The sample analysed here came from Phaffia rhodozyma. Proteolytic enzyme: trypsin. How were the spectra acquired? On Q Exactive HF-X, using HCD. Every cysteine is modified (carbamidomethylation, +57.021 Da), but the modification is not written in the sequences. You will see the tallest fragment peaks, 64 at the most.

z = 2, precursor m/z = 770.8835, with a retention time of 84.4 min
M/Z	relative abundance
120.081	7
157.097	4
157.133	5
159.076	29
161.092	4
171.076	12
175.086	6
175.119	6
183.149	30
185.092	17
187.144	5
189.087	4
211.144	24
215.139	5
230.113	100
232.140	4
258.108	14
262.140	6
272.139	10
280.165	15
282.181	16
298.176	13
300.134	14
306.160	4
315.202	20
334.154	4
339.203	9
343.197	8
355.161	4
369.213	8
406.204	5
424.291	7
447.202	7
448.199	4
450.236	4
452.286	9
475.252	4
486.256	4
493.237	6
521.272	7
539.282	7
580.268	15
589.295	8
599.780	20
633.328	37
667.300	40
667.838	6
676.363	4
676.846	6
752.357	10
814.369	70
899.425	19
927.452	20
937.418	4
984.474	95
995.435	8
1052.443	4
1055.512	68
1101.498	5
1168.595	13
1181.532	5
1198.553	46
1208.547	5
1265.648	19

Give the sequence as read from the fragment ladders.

The precursor sits at m/z 770.8835 with charge 2+, so the neutral mass is 1539.752 Da.

Stepping through the y ions from the C-terminus, beginning from water plus a proton (19.018):
y1 175.119: +156.101 = R
y2 232.140: +57.021 = G
y4 406.204: +174.064 = tentatively S + S
y5 493.237: +87.033 = S
y6 580.268: +87.031 = S
y7 667.300: +87.032 = S
y8 814.369: +147.069 = F
y9 927.452: +113.083 = L/I
y10 984.474: +57.022 = G
y11 1055.512: +71.038 = A
y12 1168.595: +113.083 = L/I
y13 1265.648: +97.053 = P
MH+ minus the last y ion: 275.11 = possibly F + Q, or K + M(+15.99), or M(+15.99) + Q (order not shown)

Series: b; read from: N-terminus; start: a proton (1.007):
b2 189.087: +188.080 = possibly G + M, or S + T (order not shown)
b? 486.256: +297.169 = residues left unassigned

From b 189.087, y 1265.648 and the neutral mass: 87.03 = S

These singly charged ions give only part of the sequence: [gap 188.080]SPLAGLFSSS[gap 174.064]GR. Read L as L or I.

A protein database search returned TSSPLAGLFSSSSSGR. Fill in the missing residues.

188.080 = TS (calculated 188.080)
174.064 = SS (calculated 174.064)
Peptide mass: 1539.753 Da (calculated).

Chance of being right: 99%
Fragment ions: y10 = 984.474, y8 = 814.369, y11 = 1055.512, y7 = 667.300, y13^2 = 633.328, internal PL-28 = 183.149, internal PL = 211.144, y9 = 927.452, y13 = 1265.648, internal SP = 185.092, internal PLA = 282.181, internal SPL-18 = 280.165, y6 = 580.268, b3-18 = 258.108, internal SPL = 298.176, y12 = 1168.595, b2-18 = 171.076, internal PLAG = 339.203, internal PLAGL = 452.286, internal SPLA = 369.213, immonium F = 120.081, b6-18 = 539.282, y14-18^2 = 667.838, y5 = 493.237, y1 = 175.119, y14^2 = 676.846, y4 = 406.204, a2 = 161.092, b2 = 189.087, internal SP-28 = 157.097, y2 = 232.140, b4-18 = 355.161, b5 = 486.256